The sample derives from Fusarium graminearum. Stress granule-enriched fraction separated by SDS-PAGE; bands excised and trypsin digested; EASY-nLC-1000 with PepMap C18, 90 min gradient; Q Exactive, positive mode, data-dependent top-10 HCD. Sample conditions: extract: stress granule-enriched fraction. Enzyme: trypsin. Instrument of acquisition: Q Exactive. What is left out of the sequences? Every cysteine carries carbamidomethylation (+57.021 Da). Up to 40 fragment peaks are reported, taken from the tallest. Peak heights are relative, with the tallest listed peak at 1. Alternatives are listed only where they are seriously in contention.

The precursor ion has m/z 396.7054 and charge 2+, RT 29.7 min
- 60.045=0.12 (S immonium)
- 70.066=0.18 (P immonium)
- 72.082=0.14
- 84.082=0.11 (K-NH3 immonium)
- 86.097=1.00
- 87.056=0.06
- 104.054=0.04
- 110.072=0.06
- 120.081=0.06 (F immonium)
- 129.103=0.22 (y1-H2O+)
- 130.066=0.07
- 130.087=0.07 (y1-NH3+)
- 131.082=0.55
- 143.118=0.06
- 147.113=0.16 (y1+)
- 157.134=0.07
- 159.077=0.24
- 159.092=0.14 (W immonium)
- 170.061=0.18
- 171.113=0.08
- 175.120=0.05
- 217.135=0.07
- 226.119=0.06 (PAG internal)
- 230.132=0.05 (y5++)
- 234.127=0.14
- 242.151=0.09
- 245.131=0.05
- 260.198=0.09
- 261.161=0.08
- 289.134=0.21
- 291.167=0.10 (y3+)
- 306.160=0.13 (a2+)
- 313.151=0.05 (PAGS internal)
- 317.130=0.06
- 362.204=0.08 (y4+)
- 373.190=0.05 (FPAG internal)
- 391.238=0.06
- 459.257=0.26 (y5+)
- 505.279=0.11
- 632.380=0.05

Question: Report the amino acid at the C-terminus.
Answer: Residue: lysine (K).

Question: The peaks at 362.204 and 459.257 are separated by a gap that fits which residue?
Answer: Spacing 97.053 -> proline (P), residue mass 97.053.

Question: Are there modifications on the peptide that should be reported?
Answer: No, nothing to report.

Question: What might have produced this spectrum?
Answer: WFPAGSK
Assignment confidence: almost certain, 99%

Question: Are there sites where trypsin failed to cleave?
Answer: No missed sites.

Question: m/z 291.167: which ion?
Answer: The ion at m/z 291.167 is y3+, corresponding to the last 3 residues (GSK), charge 1+.